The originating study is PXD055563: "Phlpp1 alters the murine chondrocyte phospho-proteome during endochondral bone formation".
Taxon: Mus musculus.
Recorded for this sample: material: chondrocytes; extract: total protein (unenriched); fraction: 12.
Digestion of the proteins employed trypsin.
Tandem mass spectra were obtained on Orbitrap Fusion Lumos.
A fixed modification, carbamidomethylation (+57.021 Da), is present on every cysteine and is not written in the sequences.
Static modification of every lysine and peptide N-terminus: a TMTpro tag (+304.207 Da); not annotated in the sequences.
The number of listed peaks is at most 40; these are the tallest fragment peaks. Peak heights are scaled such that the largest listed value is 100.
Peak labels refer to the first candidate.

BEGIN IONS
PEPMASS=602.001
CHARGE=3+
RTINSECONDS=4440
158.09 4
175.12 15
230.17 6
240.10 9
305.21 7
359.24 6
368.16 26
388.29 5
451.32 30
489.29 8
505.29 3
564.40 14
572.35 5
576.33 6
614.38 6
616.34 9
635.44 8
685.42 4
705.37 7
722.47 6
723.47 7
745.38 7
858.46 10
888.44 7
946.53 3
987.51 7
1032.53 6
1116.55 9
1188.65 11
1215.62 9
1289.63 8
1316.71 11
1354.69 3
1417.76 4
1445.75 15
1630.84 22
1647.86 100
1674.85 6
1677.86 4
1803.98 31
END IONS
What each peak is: prec at 1803.98, y1 at 175.12, b9 at 1445.75, b7 at 1188.65, b8 at 1316.71, y7 at 858.46, y9 at 1116.55, y10 at 1215.62, y5 at 616.34, y6 at 745.38, intact tag at 305.21, y8 at 987.51, y3 at 359.24, b2-NH3 at 572.35, a9 at 1417.76, y1-NH3 at 158.09, b5 at 946.53, y11-NH3 at 1354.69
Potential peptides:
- QRVEELEQELAR [almost certain, 99%]
Modifications: only the fixed ones; Calculated monoisotopic mass: 1802.9811 Da; Backbone bonds with an ion: 9 of 11; Taxon: Mus musculus